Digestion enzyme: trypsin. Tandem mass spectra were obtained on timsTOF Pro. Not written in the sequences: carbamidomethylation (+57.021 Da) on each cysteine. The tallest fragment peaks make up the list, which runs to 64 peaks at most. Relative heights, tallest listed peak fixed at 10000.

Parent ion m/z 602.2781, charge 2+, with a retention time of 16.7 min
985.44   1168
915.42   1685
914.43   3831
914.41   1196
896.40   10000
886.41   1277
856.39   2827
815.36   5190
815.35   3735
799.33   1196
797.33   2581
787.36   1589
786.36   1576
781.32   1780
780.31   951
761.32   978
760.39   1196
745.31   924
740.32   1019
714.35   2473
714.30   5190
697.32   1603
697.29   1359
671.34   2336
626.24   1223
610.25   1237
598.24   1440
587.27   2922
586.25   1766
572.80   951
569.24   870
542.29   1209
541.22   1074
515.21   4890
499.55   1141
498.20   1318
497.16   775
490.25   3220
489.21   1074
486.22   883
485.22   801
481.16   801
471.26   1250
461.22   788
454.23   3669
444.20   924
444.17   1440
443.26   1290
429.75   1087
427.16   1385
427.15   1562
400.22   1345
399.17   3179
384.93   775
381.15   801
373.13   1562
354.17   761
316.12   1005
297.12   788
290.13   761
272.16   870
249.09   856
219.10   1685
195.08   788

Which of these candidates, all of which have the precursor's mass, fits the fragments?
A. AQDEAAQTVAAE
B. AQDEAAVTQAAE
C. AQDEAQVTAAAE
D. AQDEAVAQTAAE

Answer: A

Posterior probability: 99%
Assigned peaks: 219.10 -> y2 | 290.13 -> y3 | 490.25 -> y5 | 760.39 -> y8 | 444.17 -> b4 | 515.21 -> b5 | 586.25 -> b6 | 714.30 -> b7 | 815.35 -> b8 | 914.41 -> b9 | 985.44 -> b10 | 671.34 -> y7-18 | 297.12 -> b3-18 | 427.15 -> b4-17 | 697.29 -> b7-17 | 896.40 -> b9-18 | 787.36 -> a8 | 272.16 -> internal TVA | 316.12 -> internal DEA | 373.13 -> internal QDE | 400.22 -> internal AQTV